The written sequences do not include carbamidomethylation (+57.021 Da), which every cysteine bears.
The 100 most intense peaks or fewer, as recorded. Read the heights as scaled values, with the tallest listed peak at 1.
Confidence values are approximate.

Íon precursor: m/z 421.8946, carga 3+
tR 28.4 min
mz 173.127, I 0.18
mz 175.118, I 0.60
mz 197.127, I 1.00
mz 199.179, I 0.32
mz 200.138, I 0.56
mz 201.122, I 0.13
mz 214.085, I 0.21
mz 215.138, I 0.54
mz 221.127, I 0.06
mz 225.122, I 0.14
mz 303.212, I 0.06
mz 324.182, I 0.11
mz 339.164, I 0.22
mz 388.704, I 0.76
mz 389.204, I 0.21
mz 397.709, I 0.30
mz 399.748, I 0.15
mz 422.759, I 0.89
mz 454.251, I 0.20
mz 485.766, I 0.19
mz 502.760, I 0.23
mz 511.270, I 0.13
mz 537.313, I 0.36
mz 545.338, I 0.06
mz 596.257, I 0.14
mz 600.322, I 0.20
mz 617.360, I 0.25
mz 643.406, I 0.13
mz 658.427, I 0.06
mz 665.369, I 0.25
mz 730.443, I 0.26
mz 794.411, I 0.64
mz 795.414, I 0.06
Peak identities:
y1 175.118
y2 303.212
y4 537.313
y5 665.369
y6 794.411
y6++ 397.709
y7++ 454.251
y8++ 511.270
y6-H2O++ 388.704
y8-NH3++ 502.760
b2-H2O 225.122
b3-H2O 339.164
a2 215.138
y6-H2O++ isotope 389.204
y6 isotope 795.414
Best hit: ELNIEQAYKR
Confidence: 0.99
Elemental formula: C55H90N16O18
Calculated mass: 1262.6619 Da
Explained intensity: 49%
Cleavages seen: 7 of 9
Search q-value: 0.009
Neutral mass: 1262.662 Da
Residues the ladder does not order: E1-L2, A7-Y8

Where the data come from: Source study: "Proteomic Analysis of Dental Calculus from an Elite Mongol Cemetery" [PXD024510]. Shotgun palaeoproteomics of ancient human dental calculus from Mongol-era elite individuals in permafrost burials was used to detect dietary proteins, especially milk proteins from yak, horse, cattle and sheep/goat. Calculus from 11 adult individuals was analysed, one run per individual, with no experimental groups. Cleaved with trypsin.